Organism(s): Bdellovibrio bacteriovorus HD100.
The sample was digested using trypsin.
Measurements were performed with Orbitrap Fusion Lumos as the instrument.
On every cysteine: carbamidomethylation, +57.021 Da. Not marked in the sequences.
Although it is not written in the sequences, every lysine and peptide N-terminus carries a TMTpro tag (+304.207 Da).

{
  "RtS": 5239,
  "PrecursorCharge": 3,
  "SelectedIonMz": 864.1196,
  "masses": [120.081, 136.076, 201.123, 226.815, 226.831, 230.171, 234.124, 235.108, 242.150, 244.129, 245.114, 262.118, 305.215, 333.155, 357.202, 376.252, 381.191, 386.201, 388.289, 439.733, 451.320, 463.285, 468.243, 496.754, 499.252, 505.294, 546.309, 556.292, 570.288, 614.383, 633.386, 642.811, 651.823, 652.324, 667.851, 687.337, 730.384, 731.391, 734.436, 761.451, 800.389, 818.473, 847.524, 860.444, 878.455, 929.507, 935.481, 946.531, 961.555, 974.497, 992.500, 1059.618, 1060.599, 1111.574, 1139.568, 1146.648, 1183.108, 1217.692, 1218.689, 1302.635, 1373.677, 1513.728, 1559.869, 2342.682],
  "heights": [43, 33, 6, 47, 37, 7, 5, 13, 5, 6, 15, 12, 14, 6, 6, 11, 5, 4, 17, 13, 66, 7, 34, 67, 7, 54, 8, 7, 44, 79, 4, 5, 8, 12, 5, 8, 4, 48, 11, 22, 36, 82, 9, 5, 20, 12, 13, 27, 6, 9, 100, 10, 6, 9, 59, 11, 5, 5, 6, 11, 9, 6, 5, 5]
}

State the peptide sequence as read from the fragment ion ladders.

The precursor at m/z 864.1196 with charge 3+ has a neutral mass of 2589.337 Da.

y series, reading in from the C-terminus, initial value water plus a proton (19.018):
y1 451.320: +432.302 = K(+304.21)
y2 614.383: +163.063 = Y
y3 761.451: +147.068 = F
y4 818.473: +57.022 = G
y5 946.531: +128.058 = Q
y6 1059.618: +113.087 = L/I
y7 1146.648: +87.030 = S
y8 1217.692: +71.044 = A
Spacing between the final y ion and MH+: 1372.65 = a stretch that the mass alone does not identify

From a start of one proton (1.007), the b ions read from the N-terminal end:
b1 376.252: +375.245 = A with the terminal +304.21
b2 505.294: +129.042 = E
b4 731.391: +226.097 = possibly E + P (order not shown)
b5 878.455: +147.064 = F
b6 935.481: +57.026 = G
b7 992.500: +57.019 = G
b8 1139.568: +147.068 = F
b9 1302.635: +163.067 = Y
b10 1373.677: +71.042 = A

The steps fix AE[226.097 Da]FGGFYAASLQGFYK, where a mass stands for residues that they leave open. Each L may be isoleucine.

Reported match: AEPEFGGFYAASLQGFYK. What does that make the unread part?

PE accounts for the 226.097 gap (calc. 226.095).
The whole peptide comes to 2589.340 Da, against 2589.337 measured.

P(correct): 0.99
Matched peaks:
- 120.081: imm F
- 136.076: imm Y
- 201.123: int. SL
- 235.108: int. YA
- 242.150: int. LQ
- 262.118: int. FGG
- 305.215: intact tag
- 333.155: int. QGF
- 376.252: b1
- 386.201: int. SLQG
- 451.320: y1
- 505.294: b2
- 614.383: y2
- 731.391: b4
- 761.451: y3
- 818.473: y4
- 860.444: b5-H2O
- 878.455: b5
- 929.507: y5-NH3
- 935.481: b6
- 946.531: y5
- 974.497: b7-H2O
- 992.500: b7
- 1059.618: y6
- 1111.574: a8
- 1139.568: b8
- 1146.648: y7
- 1217.692: y8
- 1218.689: y8 isotope
- 1302.635: b9
- 1373.677: b10
- 1513.728: b12-H2O